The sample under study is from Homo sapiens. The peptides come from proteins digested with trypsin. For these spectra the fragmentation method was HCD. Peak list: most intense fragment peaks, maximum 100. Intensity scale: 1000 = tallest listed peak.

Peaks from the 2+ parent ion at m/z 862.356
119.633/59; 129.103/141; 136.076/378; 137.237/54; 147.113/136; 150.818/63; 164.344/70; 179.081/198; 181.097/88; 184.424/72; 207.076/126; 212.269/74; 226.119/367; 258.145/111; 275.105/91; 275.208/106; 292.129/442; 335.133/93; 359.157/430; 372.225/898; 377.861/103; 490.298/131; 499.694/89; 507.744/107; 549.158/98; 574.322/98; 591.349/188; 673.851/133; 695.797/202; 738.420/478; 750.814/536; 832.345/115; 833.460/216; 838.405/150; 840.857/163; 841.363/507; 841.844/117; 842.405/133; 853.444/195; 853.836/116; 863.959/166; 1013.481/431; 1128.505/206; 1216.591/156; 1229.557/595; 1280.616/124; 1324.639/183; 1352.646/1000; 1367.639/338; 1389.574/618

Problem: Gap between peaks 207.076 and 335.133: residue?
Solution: Taking the difference yields 128.057, in agreement with glutamine (Q), residue mass 128.059.

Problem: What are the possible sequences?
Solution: [Carbamyl]-YQC[Carbamidomethyl]TDC[Carbamidomethyl]DFTTNKK
Certainty: firm, 99%
Runners-up: nothing close

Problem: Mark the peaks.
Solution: 372.225 = y3-17, 1389.574 = y11, 1229.557 = y10, 750.814 = y12-17(2+), 738.420 = y6, 1013.481 = y8, 136.076 = Y immonium, 1128.505 = y9, 179.081 = a1, 853.444 = y7, 591.349 = y5, 129.103 = y1-18, 147.113 = y1, 490.298 = y4, 207.076 = b1, 853.836 = prec-17(2+), 275.208 = y2, 574.322 = y5-17, 335.133 = b2

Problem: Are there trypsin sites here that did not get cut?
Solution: Missed cleavages: 1; C-terminal to K12.